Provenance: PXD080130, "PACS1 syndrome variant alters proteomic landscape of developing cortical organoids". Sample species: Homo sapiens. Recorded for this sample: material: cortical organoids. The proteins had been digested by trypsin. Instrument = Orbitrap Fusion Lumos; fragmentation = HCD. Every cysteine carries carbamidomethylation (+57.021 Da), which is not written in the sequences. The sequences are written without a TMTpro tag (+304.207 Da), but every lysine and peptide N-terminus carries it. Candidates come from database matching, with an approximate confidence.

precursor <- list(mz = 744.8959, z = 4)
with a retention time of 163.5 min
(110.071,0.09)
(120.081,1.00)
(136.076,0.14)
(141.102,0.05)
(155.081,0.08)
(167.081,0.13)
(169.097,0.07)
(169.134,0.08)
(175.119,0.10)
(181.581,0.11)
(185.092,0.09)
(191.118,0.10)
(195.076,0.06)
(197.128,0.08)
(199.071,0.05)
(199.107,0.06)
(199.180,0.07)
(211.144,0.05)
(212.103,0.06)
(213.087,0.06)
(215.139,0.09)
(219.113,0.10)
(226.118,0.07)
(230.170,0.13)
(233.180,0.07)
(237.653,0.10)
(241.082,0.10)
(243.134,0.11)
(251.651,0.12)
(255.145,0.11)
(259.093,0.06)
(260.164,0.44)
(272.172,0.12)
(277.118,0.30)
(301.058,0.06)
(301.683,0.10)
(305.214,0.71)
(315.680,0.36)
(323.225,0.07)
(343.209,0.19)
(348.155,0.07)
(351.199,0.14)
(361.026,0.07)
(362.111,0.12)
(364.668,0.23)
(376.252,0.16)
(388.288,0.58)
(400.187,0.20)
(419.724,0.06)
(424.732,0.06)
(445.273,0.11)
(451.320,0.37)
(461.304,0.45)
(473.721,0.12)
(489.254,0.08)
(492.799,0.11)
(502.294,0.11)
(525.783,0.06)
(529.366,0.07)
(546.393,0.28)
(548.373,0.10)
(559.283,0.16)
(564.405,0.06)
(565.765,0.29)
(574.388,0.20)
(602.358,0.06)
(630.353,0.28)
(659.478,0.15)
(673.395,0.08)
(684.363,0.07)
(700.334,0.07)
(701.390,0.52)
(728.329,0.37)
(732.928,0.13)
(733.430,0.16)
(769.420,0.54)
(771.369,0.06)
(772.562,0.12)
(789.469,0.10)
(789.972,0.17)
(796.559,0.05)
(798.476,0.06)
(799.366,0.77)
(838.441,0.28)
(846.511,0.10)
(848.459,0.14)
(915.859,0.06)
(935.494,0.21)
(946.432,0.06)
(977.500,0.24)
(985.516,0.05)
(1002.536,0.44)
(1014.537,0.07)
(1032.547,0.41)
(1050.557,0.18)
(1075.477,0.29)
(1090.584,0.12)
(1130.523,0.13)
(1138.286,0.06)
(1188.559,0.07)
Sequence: AS[Phospho]GQAFELILKPPS[Phospho]PISEAPR
Confidence in the match: 99%
Elemental formula: C116[13C]14H214N28[15N]4O42P2; Precursor mass error: +4.2 ppm; Share of listed intensity explained: 58%; From protein: Stathmin-2 (STMN2, Q93045)
Peak assignments: [(120.081, "imm F"), (141.102, "int. AP-CO"), (169.097, "int. AP"), (175.119, "y(1)+"), (191.118, "int. AF-CO"), (211.144, "int. PI"), (215.139, "int. EL-CO"), (219.113, "int. AF"), (243.134, "int. EL"), (255.145, "y(2)-NH3+"), (272.172, "y(2)+"), (277.118, "int. FE"), (305.214, "cleaved tag"), (343.209, "y(3)+"), (348.155, "int. AFE"), (362.111, "int. PPS[Phospho]"), (376.252, "b(1)+"), (419.724, "y(8)-H3PO4++"), (445.273, "b(2)-H3PO4+"), (502.294, "b(3)-H3PO4+"), (546.393, "int. LK"), (559.283, "y(5)+"), (565.765, "y(10)++"), (630.353, "b(4)-H3PO4+"), (659.478, "int. ILK"), (700.334, "a(4)+"), (701.390, "b(5)-H3PO4+"), (728.329, "b(4)+"), (732.928, "y(11)-H3PO4++"), (733.430, "y(11)-H3PO4++ 13C"), (769.420, "y(7)+"), (771.369, "a(5)+"), (772.562, "int. LILK"), (789.469, "y(12)-H3PO4++"), (789.972, "y(12)-H3PO4++ 13C"), (799.366, "b(5)+"), (838.441, "y(8)-H3PO4+"), (848.459, "b(6)-H3PO4+"), (935.494, "y(9)-H3PO4+"), (946.432, "b(6)+"), (977.500, "b(7)-H3PO4+"), (1032.547, "y(10)-H3PO4+"), (1075.477, "b(7)+"), (1090.584, "b(8)-H3PO4+"), (1130.523, "y(10)+"), (1188.559, "b(8)+")]